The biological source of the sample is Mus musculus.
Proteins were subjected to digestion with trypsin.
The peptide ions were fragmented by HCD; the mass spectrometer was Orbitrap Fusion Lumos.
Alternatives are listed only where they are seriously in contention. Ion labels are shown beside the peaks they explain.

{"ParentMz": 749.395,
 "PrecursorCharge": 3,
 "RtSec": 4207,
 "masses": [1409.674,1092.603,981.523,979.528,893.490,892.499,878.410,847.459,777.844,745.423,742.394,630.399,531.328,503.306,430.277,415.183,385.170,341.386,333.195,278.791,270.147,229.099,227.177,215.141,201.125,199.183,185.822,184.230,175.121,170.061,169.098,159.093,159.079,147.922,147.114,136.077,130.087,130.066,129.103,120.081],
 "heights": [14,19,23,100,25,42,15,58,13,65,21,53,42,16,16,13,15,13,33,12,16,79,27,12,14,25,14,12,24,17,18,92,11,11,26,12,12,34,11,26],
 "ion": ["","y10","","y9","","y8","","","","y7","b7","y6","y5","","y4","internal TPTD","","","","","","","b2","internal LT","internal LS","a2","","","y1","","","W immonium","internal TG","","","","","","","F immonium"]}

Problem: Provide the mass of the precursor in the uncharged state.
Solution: Take the m/z, subtract 1.00728, multiply what remains by 3, and you get 2245.163 Da.

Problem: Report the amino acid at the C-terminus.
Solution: Arginine [R].

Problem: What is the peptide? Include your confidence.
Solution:
  LLTPTDTPEWLSFDVTGVVR, 99%

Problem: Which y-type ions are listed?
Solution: y1, y4, y5, y6, y7, y8, y9 and y10.